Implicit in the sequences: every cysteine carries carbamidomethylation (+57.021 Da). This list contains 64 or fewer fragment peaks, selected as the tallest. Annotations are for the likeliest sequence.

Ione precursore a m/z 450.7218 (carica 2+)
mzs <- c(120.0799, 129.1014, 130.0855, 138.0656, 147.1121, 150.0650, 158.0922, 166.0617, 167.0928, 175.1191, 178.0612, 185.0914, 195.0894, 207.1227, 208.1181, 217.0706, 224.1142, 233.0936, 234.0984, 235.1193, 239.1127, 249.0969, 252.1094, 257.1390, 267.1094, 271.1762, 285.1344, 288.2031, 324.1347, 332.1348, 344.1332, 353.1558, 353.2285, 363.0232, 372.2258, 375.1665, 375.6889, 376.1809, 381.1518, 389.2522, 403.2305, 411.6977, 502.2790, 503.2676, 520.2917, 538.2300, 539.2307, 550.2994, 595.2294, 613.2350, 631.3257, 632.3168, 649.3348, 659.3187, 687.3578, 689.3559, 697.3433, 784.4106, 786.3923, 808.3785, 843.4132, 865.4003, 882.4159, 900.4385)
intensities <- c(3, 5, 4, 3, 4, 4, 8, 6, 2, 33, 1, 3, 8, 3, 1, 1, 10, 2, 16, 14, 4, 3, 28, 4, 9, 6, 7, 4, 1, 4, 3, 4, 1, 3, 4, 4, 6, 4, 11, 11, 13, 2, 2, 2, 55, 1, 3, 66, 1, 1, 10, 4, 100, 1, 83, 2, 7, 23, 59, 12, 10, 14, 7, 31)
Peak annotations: 175.1191 = y1+; 288.2031 = y2+; 389.2522 = y3+; 520.2917 = y4+; 649.3348 = y5+; 786.3923 = y6+; 843.4132 = y7+; 252.1094 = b3+; 381.1518 = b4+; 613.2350 = b6+; 158.0922 = y1-NH3+; 271.1762 = y2-NH3+; 372.2258 = y3-NH3+; 502.2790 = y4-H2O+; 503.2676 = y4-NH3+; 631.3257 = y5-H2O+; 234.0984 = b3-H2O+; 595.2294 = b6-H2O+; 224.1142 = a3+; 353.1558 = a4+; 900.4385 = precursor+; 167.0928 = internal GH-CO; 195.0894 = internal GH; 233.0936 = internal MT; 239.1127 = internal HE-CO; 249.0969 = internal HE-H2O; 267.1094 = internal HE
Ranked matches:
1. GGHEMTLR 99%
Chemical formula: C36H61N13O12S
Calculated mass: 899.4283 Da
Explained intensity: 57%
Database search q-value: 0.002
Precursor neutral mass: 899.429 Da
Residues whose order the peaks leave open: none

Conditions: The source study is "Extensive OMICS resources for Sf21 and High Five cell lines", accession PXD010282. Species in the dataset: Spodoptera frugiperda and Trichoplusia ni. Recorded for this sample: strain: High Five; material: cells; extract: tryptic peptides, high pH reversed-phase prefractionated; method: MaxQuant Andromeda peak list, HCD FTMS. The peptides result from digestion with trypsin. Peaks come from MaxQuant's processed lists, in which most multiply charged fragments are given as 1+.